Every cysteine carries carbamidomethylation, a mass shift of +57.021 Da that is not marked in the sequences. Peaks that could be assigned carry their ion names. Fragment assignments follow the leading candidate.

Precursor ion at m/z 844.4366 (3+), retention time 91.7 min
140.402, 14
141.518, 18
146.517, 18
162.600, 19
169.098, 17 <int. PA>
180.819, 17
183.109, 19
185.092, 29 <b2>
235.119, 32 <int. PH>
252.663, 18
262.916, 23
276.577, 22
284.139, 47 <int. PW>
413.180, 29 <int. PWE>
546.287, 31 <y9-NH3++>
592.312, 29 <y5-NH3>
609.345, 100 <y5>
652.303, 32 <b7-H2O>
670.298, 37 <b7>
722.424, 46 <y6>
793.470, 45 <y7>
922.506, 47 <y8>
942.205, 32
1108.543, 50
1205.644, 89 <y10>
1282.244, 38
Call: SPEADAVFLDLPAPWEALPHLSR (prob. 90%)
Mods: none
Monoisotopic mass: 2530.2856 Da
Precursor error: +0.9 ppm
Explained intensity: 68%
Protein: tRNA (adenine(58)-N(1))-methyltransferase catalytic subunit TRM61 (MMYC01_204889, A0A175VZC6)
Residues: 253-275
Order taken from the database: S1-P2, E3-V7, F8-A13, P14-W15, P19-R23

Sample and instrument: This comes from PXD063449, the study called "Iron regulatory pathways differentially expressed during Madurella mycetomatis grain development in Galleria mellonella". The sample originates from Madurella mycetomatis. Experimental condition: strain: MM55; material: mycelia; treatment: iron limitation; time: 7 days; medium: iron-deplete yeast nitrogen base with glucose and glutamine, pH 6.5; extract: SDS lysate, FASP tryptic digest. Proteins were subjected to digestion with trypsin. Acquisition details: instrument Q Exactive, fragmentation HCD.